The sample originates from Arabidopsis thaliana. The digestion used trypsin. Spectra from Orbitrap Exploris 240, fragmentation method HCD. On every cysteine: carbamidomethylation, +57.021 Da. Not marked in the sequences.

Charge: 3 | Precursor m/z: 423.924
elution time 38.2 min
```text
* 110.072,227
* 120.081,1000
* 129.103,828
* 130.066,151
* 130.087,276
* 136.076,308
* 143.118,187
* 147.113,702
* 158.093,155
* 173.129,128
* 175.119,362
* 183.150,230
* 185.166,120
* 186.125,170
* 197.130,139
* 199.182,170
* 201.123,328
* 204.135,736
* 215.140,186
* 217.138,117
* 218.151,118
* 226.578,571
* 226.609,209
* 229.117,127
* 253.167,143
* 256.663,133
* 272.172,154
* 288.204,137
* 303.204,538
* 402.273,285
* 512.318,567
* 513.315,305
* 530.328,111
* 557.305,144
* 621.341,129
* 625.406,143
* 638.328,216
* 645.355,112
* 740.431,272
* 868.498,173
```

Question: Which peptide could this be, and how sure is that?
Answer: IRLELDQVVGK - 0.99

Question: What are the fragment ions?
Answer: y1-H2O at 129.103, y1-NH3 at 130.087, y1 at 147.113, y2-H2O at 186.125, y2 at 204.135, b2-NH3 at 253.167, b4 2+ at 256.663, y3 at 303.204, y4 at 402.273, b4 at 512.318, y5 at 530.328, b5 at 625.406, y6 at 645.355, b6 at 740.431, b7 at 868.498

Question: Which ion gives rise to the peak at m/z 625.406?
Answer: Assignment for m/z 625.406: b5, i.e. the first 5 residues (IRLEL), charge 1+.

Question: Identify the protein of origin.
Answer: Cytochrome P450, family 706, subfamily A, polypeptide 1 (CYP706A1, F4JLY4), residues 381 to 391; the same sequence is also encoded elsewhere (other genes: 4).

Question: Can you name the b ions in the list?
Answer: b4, b5, b6 and b7.